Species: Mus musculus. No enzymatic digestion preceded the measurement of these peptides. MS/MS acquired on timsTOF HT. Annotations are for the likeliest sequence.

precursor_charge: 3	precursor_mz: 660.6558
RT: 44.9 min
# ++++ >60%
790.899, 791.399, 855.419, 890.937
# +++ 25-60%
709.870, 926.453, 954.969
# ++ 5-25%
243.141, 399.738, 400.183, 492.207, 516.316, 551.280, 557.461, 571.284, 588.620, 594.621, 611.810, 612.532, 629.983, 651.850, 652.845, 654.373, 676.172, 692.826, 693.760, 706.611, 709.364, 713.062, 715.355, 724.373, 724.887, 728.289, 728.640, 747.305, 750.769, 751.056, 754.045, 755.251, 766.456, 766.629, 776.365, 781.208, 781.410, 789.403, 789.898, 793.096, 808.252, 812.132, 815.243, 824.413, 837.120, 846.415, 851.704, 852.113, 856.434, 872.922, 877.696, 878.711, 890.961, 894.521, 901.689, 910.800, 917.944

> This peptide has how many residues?
Residue count: 17.

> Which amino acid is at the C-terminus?
Aspartate, written D.

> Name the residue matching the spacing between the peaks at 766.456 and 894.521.
A difference of 128.065 is observed; it matches glutamine (Q), residue mass 128.059.

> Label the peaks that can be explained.
* 516.316 = y4
* 766.456 = y6
* 894.521 = y7
* 651.850 = y10^2
* 709.364 = y11^2
* 790.899 = y12^2
* 855.419 = y13^2
* 890.937 = y14^2
* 926.453 = y15^2
* 954.969 = y16^2
* 400.183 = b5
* 846.415 = y13-H2O^2
* 917.944 = y15-NH3^2
* 791.399 = y12^2+i

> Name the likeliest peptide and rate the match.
{"AGAAEYDNFFQHLRLLD": "99%"}

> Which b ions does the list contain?
b5.